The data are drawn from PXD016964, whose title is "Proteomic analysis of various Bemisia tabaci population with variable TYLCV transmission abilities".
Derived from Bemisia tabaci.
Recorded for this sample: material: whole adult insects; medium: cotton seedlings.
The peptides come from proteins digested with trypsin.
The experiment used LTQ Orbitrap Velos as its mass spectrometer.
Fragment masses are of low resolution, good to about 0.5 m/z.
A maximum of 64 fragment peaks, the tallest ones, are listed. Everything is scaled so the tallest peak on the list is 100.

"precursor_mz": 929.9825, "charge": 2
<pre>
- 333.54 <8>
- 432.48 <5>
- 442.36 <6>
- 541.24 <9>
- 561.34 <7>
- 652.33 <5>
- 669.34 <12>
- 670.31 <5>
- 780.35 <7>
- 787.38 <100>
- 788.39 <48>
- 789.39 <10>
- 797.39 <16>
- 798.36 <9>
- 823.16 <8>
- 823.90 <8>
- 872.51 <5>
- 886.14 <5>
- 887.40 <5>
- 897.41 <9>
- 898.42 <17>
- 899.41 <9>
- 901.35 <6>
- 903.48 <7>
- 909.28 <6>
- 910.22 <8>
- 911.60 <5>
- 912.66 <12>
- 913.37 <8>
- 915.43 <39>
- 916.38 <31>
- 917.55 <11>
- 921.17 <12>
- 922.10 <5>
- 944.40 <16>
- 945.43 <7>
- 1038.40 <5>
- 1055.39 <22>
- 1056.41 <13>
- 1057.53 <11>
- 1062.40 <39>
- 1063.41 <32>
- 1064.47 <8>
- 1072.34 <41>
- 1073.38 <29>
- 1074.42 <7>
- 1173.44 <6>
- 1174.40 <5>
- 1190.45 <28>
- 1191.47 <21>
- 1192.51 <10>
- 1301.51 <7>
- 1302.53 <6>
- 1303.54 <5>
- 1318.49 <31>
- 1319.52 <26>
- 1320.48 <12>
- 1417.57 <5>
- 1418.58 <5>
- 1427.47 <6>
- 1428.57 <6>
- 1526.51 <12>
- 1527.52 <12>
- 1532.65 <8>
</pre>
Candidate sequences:
1. VNLDVQQFQPEEVSVK | almost certain
Modified residues: none
Calculated monoisotopic mass: 1857.9472 Da
Precursor mass error: +1.7 ppm
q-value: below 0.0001
Ion assignments: 787.38 (y7), 788.39 (y7 M+1), 1072.34 (b9), 1062.40 (y9), 915.43 (y8), 1063.41 (y9 M+1), 1318.49 (y11), 1073.38 (b9 M+1), 1190.45 (y10), 1319.52 (y11 M+1), 1055.39 (b9-17), 1191.47 (y10 M+1), 898.42 (y8-17), 944.40 (b8), 797.39 (b7), 1056.41 (b9-17 M+1), 921.17 (p-18^2), 1527.52 (b13 M+1), 1526.51 (b13), 669.34 (b6), 899.41 (y8-17 M+1), 798.36 (b7 M+1), 541.24 (b5), 897.41 (y8-18), 1532.65 (y13), 945.43 (b8 M+1), 1301.51 (y11-17), 780.35 (b7-17), 561.34 (y5), 1302.53 (y11-17 M+1), 442.36 (b4), 1173.44 (y10-17), 1427.47 (b12), 1174.40 (y10-17 M+1), 670.31 (b6 M+1), 1417.57 (y12), 652.33 (b6-17), 1418.58 (y12 M+1)